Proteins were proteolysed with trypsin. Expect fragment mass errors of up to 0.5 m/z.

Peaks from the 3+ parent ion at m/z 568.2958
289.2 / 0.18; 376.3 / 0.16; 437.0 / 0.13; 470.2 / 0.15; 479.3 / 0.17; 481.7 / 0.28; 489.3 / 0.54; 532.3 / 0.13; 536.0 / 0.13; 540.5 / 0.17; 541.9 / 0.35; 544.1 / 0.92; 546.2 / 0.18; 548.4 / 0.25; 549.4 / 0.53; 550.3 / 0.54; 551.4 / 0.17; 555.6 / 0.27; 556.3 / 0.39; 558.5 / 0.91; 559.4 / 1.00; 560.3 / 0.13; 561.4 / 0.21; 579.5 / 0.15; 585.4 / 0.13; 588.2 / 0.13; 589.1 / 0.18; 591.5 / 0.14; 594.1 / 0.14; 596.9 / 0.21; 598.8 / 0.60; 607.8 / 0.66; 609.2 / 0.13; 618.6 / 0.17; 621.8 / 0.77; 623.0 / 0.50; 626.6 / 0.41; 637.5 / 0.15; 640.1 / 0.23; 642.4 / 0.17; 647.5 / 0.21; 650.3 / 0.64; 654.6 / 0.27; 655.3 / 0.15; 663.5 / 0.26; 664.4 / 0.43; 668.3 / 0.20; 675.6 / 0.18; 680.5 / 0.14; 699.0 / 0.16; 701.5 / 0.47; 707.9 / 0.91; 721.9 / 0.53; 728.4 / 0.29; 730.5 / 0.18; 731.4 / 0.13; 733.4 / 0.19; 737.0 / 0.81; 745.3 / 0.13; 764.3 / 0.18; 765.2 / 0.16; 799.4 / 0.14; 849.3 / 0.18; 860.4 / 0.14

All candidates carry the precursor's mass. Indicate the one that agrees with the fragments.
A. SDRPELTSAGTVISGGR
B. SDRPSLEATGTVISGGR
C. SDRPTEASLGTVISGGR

Chosen: A (SDRPELTSAGTVISGGR).

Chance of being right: 0.99
Interpreted peaks: 558.5 is b11 2+ | 707.9 is b14 2+ | 607.8 is b12 2+ | 489.3 is y5 | 664.4 is b13 2+ | 289.2 is y3 | 479.3 is b9 2+ | 376.3 is y4 | 799.4 is b7 | 585.4 is b5 | 588.2 is y6